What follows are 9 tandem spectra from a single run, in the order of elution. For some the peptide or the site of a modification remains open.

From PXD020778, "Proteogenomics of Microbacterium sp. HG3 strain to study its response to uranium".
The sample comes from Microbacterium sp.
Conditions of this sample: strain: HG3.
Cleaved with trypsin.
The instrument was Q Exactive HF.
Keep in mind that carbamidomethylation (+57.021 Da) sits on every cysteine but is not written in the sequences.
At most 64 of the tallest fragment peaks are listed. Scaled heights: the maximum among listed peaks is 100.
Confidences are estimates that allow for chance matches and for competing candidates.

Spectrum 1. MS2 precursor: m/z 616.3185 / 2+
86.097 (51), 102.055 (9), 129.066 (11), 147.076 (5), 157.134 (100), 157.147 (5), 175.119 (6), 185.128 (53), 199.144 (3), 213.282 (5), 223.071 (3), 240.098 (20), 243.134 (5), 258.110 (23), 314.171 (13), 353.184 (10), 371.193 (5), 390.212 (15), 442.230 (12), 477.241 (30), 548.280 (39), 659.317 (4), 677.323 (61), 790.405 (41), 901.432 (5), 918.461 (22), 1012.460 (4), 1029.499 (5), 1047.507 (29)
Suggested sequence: AIEQLEASGTGR (high)
PTMs: none
Intensity explained: 94%
Backbone bonds with an ion: 8 of 11
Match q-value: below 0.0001
Observed mass: 1230.622 Da
Peak assignments:
86.097 51 imm(L/I)
102.055 9 imm(E)
129.066 11 unknown
147.076 5 unknown
157.134 100 a2
157.147 5 unknown
175.119 6 y1
185.128 53 b2
199.144 3 unknown
213.282 5 unknown
223.071 3 unknown
240.098 20 internal EQ-18
243.134 5 internal IE
258.110 23 internal EQ
314.171 13 b3
353.184 10 internal IEQ-18
371.193 5 internal IEQ
390.212 15 y4
442.230 12 b4
477.241 30 y5
548.280 39 y6
659.317 4 y7-18
677.323 61 y7
790.405 41 y8
901.432 5 y9-17
918.461 22 y9
1012.460 4 unknown
1029.499 5 y10-18
1047.507 29 y10

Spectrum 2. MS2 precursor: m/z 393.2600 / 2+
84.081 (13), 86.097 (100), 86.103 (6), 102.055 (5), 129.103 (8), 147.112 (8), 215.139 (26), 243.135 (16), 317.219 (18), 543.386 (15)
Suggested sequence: LELIGLK (medium); alternatively LELLGIK (very low)
The sequence fits with Ile and with Leu.
Observed mass: 784.505 Da
Peak assignments (best match):
84.081 13 imm(K-17)
86.097 100 imm(L/I)
86.103 6 unknown
102.055 5 imm(E)
129.103 8 y1-18
147.112 8 y1
215.139 26 a2
243.135 16 b2
317.219 18 y3
543.386 15 y5

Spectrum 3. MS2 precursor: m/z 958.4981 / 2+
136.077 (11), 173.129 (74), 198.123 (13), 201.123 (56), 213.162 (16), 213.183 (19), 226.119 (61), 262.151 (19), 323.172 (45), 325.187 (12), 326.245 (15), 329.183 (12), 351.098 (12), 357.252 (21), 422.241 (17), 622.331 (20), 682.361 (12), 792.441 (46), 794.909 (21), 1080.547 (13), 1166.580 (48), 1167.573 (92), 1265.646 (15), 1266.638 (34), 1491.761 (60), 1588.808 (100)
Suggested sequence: SLQPPQVSTADAVFNVSR (fairly high)
PTMs: none
Intensity explained: 42%
Backbone bonds with an ion: 7 of 17
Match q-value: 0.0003
Observed mass: 1914.982 Da
Peak assignments:
136.077 11 unknown
173.129 74 a2
198.123 13 unknown
201.123 56 b2
213.162 16 unknown
213.183 19 unknown
226.119 61 unknown
262.151 19 y2
323.172 45 internal QPP
325.187 12 internal PQV
326.245 15 unknown
329.183 12 b3
351.098 12 unknown
357.252 21 unknown
422.241 17 internal PPQV
622.331 20 y5
682.361 12 unknown
792.441 46 y7
794.909 21 unknown
1080.547 13 unknown
1166.580 48 y11
1167.573 92 unknown
1265.646 15 y12
1266.638 34 unknown
1491.761 60 unknown
1588.808 100 unknown

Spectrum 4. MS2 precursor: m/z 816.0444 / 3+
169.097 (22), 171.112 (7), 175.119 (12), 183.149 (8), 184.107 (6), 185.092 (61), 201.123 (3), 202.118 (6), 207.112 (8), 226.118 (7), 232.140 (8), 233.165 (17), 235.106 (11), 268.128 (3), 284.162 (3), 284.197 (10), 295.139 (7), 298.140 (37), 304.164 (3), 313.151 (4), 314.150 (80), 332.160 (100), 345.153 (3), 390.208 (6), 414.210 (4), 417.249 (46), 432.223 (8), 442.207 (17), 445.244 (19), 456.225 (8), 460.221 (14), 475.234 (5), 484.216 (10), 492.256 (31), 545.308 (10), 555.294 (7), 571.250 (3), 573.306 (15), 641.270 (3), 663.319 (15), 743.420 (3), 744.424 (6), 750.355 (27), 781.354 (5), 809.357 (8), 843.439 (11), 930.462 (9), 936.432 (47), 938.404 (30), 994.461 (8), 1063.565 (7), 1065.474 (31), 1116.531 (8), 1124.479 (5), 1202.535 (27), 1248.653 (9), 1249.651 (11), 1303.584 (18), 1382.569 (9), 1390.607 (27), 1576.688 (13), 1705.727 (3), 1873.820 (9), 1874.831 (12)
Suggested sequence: GAPSFIPAEWSTHEWSGNPYGR (high)
PTMs: none
Intensity explained: 65%
Backbone bonds with an ion: 16 of 21
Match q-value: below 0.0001
Observed mass: 2445.111 Da
Peak assignments:
169.097 22 internal AP
171.112 7 unknown
175.119 12 y1
183.149 8 unknown
184.107 6 unknown
185.092 61 internal PS
201.123 3 unknown
202.118 6 unknown
207.112 8 internal SF-28
226.118 7 b3
232.140 8 y2
233.165 17 unknown
235.106 11 internal SF
268.128 3 unknown
284.162 3 unknown
284.197 10 unknown
295.139 7 b4-18
298.140 37 internal PAE
304.164 3 unknown
313.151 4 b4
314.150 80 unknown
332.160 100 y6(2+)
345.153 3 unknown
390.208 6 unknown
414.210 4 unknown
417.249 46 unknown
432.223 8 a5
442.207 17 b5-18
445.244 19 internal PSFI
456.225 8 unknown
460.221 14 b5
475.234 5 y4-17
484.216 10 internal PAEW
492.256 31 y4
545.308 10 a6
555.294 7 b6-18
571.250 3 internal PAEWS
573.306 15 b6
641.270 3 unknown
663.319 15 y6
743.420 3 unknown
744.424 6 unknown
750.355 27 y7
781.354 5 unknown
809.357 8 unknown
843.439 11 unknown
930.462 9 unknown
936.432 47 y8
938.404 30 unknown
994.461 8 unknown
1063.565 7 unknown
1065.474 31 y9
1116.531 8 unknown
1124.479 5 unknown
1202.535 27 y10
1248.653 9 unknown
1249.651 11 unknown
1303.584 18 y11
1382.569 9 unknown
1390.607 27 y12
1576.688 13 y13
1705.727 3 y14
1873.820 9 y16
1874.831 12 y16 13C

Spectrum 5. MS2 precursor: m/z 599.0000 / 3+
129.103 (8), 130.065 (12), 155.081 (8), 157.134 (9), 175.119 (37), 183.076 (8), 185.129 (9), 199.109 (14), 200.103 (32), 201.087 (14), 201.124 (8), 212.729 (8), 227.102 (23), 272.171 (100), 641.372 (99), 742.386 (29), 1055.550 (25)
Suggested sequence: RNDIGSVLAEVPGLGAAR (low)
Observed mass: 1793.978 Da
Peak assignments:
129.103 8 unknown
130.065 12 unknown
155.081 8 internal PG
157.134 9 internal LA-28
175.119 37 y1
183.076 8 internal AE-18
185.129 9 internal LA
199.109 14 unknown
200.103 32 internal GAA
201.087 14 internal AE
201.124 8 unknown
212.729 8 unknown
227.102 23 unknown
272.171 100 unknown
641.372 99 y7
742.386 29 b7
1055.550 25 b10

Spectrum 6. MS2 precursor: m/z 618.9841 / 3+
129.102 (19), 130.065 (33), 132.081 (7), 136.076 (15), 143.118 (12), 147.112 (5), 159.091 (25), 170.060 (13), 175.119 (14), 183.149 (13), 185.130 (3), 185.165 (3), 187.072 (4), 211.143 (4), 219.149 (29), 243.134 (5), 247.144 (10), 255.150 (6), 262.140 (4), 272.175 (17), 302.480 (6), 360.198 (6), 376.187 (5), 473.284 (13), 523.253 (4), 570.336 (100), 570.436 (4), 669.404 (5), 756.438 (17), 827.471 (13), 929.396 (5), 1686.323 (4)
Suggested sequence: FVEFYGEGVASVPLANR (high)
PTMs: none
Intensity explained: 62%
Backbone bonds with an ion: 11 of 16
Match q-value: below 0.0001
Observed mass: 1853.930 Da
Peak assignments:
129.102 19 unknown
130.065 33 unknown
132.081 7 unknown
136.076 15 imm(Y)
143.118 12 unknown
147.112 5 unknown
159.091 25 unknown
170.060 13 unknown
175.119 14 y1
183.149 13 internal PL-28
185.130 3 internal LA
185.165 3 unknown
187.072 4 internal GE
211.143 4 internal PL
219.149 29 a2
243.134 5 unknown
247.144 10 b2
255.150 6 unknown
262.140 4 unknown
272.175 17 unknown
302.480 6 unknown
360.198 6 y3
376.187 5 b3
473.284 13 y4
523.253 4 b4
570.336 100 y5
570.436 4 unknown
669.404 5 y6
756.438 17 y7
827.471 13 y8
929.396 5 b8
1686.323 4 unknown

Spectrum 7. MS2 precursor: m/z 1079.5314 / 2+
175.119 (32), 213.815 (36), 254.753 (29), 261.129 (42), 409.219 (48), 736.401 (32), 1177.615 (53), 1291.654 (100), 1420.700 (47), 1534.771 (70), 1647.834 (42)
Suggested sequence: YSLM[Oxidation]LNENGGIVDDVIAYR (fairly high)
PTMs: oxidation on M4
Intensity explained: 88%
Backbone bonds with an ion: 8 of 18
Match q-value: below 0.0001
Observed mass: 2157.048 Da
Peak assignments:
175.119 32 y1
213.815 36 unknown
254.753 29 unknown
261.129 42 internal LM[Oxidation]
409.219 48 y3
736.401 32 y6
1177.615 53 y11
1291.654 100 y12
1420.700 47 y13
1534.771 70 y14
1647.834 42 y15

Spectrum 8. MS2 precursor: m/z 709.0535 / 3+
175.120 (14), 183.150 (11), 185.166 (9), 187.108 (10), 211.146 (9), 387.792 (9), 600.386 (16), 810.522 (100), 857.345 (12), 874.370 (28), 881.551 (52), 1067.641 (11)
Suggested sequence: QMQQTAEGLASVAPILQLAR (fairly high)
PTMs: none
Intensity explained: 94%
Backbone bonds with an ion: 6 of 19
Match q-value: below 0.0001
Observed mass: 2124.139 Da
Peak assignments:
175.120 14 y1
183.150 11 internal PI-28
185.166 9 unknown
187.108 10 internal SV
211.146 9 internal PI
387.792 9 unknown
600.386 16 y5
810.522 100 y7
857.345 12 b8-17
874.370 28 b8
881.551 52 y8
1067.641 11 y10

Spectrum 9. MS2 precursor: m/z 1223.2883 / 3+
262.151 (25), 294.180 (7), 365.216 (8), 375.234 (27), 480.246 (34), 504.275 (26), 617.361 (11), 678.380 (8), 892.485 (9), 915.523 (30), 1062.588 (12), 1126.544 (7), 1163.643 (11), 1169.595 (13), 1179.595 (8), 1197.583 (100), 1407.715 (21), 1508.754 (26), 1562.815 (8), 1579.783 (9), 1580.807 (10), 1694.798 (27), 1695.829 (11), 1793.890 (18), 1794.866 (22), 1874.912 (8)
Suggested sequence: NRPATPTEATSAPPVADVVVDATDETFGQILELSR (fairly high)
PTMs: none
Intensity explained: 83%
Backbone bonds with an ion: 14 of 34
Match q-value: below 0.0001
Observed mass: 3666.843 Da
Peak assignments:
262.151 25 y2
294.180 7 internal PPV
365.216 8 internal APPV
375.234 27 y3
480.246 34 internal PPVAD
504.275 26 y4
617.361 11 y5
678.380 8 unknown
892.485 9 unknown
915.523 30 y8
1062.588 12 y9
1126.544 7 b11
1163.643 11 y10
1169.595 13 a12
1179.595 8 unknown
1197.583 100 b12
1407.715 21 y12
1508.754 26 y13
1562.815 8 unknown
1579.783 9 y14
1580.807 10 unknown
1694.798 27 y15
1695.829 11 unknown
1793.890 18 y16
1794.866 22 unknown
1874.912 8 unknown